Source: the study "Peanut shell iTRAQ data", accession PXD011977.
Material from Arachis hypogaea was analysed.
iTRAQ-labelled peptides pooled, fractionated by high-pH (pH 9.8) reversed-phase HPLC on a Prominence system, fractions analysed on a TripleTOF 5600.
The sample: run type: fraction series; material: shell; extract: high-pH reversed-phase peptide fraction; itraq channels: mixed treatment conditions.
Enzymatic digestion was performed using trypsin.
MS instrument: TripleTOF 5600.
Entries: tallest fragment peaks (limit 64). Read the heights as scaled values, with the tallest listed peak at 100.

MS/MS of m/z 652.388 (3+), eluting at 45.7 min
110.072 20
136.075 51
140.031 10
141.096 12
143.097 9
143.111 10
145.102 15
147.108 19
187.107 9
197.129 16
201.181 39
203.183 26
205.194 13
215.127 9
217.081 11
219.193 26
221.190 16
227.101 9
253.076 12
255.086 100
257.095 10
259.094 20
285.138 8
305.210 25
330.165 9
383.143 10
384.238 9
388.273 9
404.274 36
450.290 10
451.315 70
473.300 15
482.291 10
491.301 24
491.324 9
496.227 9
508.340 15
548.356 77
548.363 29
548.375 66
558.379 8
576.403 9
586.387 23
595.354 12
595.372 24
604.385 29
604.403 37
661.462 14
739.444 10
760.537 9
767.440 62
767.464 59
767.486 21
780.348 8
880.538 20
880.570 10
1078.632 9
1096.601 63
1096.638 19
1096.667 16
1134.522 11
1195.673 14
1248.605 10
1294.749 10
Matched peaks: 451.315 = y1 +K[iTRAQ8plex], 548.375 = y2 +P, 661.462 = y3 +L, 760.537 = y4 +V, 404.274 = b1 +[iTRAQ8plex]-V, 491.324 = b2 +S, 604.403 = b3 +L, 767.464 = b4 +Y, 880.538 = b5 +L, 1096.601 = b7 +TD, 1195.673 = b8 +V, 1294.749 = b9 +V, 473.300 = b2-H2O, 586.387 = b3-H2O, 1078.632 = b7-H2O, 576.403 = a3, 330.165 = int. LTD, 136.075 = imm(Y), 305.210 = cleaved tag
Putative peptide: [iTRAQ8plex]-VSLYLTDVVLPK[iTRAQ8plex] (secure)
Share of listed intensity explained: 39%
Backbone bonds with an ion: 10 of 11
Observed mass: 1954.142 Da